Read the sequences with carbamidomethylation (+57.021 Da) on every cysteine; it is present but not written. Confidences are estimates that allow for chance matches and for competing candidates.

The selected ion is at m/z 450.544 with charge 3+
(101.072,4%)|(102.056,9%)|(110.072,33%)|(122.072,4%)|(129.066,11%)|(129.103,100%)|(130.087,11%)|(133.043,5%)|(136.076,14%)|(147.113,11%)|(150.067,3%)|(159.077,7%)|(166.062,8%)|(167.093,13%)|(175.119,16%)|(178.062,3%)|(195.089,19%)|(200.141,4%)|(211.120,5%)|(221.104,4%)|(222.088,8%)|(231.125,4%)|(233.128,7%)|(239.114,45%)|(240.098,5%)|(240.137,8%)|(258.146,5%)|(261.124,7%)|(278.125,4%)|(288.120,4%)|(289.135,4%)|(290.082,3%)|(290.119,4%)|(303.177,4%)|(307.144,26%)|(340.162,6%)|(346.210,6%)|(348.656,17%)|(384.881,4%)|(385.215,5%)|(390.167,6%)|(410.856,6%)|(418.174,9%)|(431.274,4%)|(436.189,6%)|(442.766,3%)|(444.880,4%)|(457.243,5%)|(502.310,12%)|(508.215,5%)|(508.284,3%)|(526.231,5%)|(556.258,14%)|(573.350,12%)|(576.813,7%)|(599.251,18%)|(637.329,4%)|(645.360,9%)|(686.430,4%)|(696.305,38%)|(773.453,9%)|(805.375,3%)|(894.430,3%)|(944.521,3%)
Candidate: THTGEKPYECK 0.85 or something unlisted 0.15
PTMs: only the fixed ones
Intensity explained: 67%
Backbone bonds with an ion: 8 of 10
Neutral mass: 1348.610 Da
Assignments: imm E (102.056), imm H (110.072), y1-H2O (129.103), y1-NH3 (130.087), imm C(cam) (133.043), imm Y (136.076), y1 (147.113), TG internal (159.077), a2 (211.120), b2-H2O (221.104), PY-CO internal (233.128), b2 (239.114), EK-H2O internal (240.137), EK internal (258.146), PY internal (261.124), TGE internal (288.120), y2-H2O (289.135), EC internal (290.082), y2-NH3 (290.119), y2 (307.144), b3 (340.162), y5^2 (348.656), PYE internal (390.167), y3-H2O (418.174), y3 (436.189), b5-H2O (508.215), b5 (526.231), y9^2 (556.258), y4 (599.251), y5 (696.305)
Likely co-fragmented peptide: AKHAEELAAQKR/3 at m/z 451.25, with y1 (175.119), b2 (200.141), y3 (431.274), y4 (502.310), y5 (573.350), y6 (686.430), y8 (944.521)

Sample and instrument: Taxonomy: Homo sapiens. Experimental condition: material: cell line; strain: PEO1. The sample was digested using trypsin. Fragmented by HCD.